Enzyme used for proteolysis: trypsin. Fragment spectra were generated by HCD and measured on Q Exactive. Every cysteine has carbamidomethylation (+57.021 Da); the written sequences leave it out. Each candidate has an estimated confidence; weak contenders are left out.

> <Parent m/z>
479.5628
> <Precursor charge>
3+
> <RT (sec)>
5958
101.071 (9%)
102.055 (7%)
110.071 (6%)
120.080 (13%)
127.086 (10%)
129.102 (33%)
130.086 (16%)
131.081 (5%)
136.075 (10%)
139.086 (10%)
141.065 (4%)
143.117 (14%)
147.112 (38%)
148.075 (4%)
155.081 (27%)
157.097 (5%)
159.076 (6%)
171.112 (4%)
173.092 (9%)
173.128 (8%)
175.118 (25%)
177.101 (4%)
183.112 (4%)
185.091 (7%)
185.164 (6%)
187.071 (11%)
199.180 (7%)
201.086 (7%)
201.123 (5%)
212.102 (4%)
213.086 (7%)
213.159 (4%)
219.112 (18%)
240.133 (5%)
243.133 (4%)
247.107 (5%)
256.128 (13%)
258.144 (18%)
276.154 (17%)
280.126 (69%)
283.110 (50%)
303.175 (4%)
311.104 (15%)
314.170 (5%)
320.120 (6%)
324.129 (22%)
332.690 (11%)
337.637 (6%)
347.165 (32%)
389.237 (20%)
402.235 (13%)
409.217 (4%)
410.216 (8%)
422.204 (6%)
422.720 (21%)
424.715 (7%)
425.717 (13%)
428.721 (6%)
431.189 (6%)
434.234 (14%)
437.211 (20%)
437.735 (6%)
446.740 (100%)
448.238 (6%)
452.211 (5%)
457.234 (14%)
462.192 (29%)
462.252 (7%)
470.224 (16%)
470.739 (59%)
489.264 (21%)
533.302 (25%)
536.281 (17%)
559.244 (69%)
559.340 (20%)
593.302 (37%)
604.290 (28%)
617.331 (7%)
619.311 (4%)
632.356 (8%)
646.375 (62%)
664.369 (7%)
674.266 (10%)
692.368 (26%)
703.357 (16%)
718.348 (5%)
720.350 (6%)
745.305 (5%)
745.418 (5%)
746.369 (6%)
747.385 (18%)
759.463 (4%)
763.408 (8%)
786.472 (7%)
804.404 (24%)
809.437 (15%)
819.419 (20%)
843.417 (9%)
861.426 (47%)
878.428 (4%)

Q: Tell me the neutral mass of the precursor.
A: Taking the proton mass 1.00728 off the m/z and then multiplying by 3 gives 1435.667 Da.

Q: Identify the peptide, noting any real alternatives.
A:
1. DAHLVGVADPDGDR (very strong, 99%)

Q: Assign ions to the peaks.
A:
mz,ion
559.244,y5
280.126,y5^2+
593.302,b6
347.165,y3
462.192,y4
692.368,b7
175.118,y1
324.129,b3
437.211,b4
219.112,b4^2+
536.281,b5
187.071,b2
674.266,y6
763.408,b8
664.369,a7
110.071,Imm-H
159.076,a2
337.637,y6^2+
745.305,y7
878.428,b9
409.217,a4
Probable second peptide in the scan: M(ox)YSGILEK (2+, m/z 478.74): y1 147.112, y2 276.154, b2 311.104, y3 389.237, y5 559.340, y6 646.375, y7 809.437